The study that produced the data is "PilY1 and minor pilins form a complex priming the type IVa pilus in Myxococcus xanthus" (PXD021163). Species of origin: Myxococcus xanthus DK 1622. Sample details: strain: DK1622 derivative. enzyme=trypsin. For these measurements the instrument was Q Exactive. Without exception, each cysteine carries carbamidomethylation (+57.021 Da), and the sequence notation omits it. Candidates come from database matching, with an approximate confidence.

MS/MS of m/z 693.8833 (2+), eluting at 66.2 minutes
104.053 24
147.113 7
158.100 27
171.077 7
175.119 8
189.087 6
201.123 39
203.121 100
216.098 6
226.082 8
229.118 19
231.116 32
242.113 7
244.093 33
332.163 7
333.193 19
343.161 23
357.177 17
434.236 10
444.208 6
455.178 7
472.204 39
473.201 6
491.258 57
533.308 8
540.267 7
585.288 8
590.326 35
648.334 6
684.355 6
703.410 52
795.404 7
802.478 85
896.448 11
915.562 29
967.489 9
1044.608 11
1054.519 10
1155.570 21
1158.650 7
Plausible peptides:
* DLNEIVLVGGTTR [99%]
Monoisotopic mass: 1385.7514 Da | Mass error: +0.4 ppm | Backbone bonds with an ion: 9 of 12 | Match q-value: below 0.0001 | Source protein: Chaperone protein DnaK (dnaK, A0AAE6KSK2) | Protein positions: 326-338 | Taxon: Myxococcus xanthus | Measured neutral mass: 1385.752 Da
Explained peaks:
175.12 → y1
201.12 → a2
216.10 → int(GGT)
226.08 → int(NE-18)
229.12 → b2
244.09 → int(NE)
343.16 → b3
357.18 → int(LNE)
434.24 → y4
444.21 → a4
455.18 → b4-17
472.20 → b4
491.26 → y5
585.29 → b5
590.33 → y6
684.36 → b6
703.41 → y7
802.48 → y8
915.56 → y9
1044.61 → y10
1158.65 → y11
Likely co-fragmented peptide: MVTSATFDTVWK [z=2] - y1 147.11, b2 231.12, b3 332.16, y2 333.19, y4 533.31, y5 648.33, y6 795.40, y7 896.45, y8 967.49, y9 1054.52, y10 1155.57